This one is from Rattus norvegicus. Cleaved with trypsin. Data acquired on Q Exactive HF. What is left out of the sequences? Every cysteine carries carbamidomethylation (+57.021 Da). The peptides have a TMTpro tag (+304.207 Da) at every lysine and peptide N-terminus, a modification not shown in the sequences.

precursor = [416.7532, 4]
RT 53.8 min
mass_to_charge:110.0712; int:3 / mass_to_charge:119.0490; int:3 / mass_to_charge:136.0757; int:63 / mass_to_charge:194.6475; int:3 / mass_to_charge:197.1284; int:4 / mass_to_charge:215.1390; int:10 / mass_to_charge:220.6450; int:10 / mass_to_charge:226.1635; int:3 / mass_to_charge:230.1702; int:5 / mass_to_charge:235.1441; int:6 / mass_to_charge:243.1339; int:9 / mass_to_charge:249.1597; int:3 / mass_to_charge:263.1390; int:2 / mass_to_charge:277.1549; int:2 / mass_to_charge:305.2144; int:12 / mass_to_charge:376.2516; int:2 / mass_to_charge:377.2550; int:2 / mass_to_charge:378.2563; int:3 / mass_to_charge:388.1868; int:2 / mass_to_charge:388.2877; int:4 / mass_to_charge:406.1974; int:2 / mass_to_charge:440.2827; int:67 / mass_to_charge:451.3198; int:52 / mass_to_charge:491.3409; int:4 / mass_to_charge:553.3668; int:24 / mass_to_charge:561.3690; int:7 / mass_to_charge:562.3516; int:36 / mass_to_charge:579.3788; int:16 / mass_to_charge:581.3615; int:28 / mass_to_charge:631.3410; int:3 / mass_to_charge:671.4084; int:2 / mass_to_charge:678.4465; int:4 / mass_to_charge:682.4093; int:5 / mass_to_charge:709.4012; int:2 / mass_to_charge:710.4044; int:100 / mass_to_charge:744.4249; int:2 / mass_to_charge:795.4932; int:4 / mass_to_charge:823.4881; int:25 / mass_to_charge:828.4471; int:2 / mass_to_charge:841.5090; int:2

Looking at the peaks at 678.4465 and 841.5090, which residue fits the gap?
Delta = 163.0625; match: tyrosine (Y) (residue mass 163.0633).

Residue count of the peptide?
Residues: 8.

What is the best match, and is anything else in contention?
1) YIEIYVQK (0.99)

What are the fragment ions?
451.32 y1; 226.16 y1^2+; 579.38 y2; 678.45 y3; 841.51 y4; 581.36 b2; 710.40 b3; 823.49 b4; 561.37 y2-H2O; 562.35 y2-NH3; 440.28 a1; 553.37 a2; 682.41 a3; 795.49 a4; 215.14 int(IE-CO); 235.14 int(YV-CO); 243.13 int(IE); 249.16 int(IY-CO); 263.14 int(YV); 277.15 int(IY); 388.19 int(EIY-H2O); 406.20 int(EIY); 136.08 imm Y; 305.21 whole tag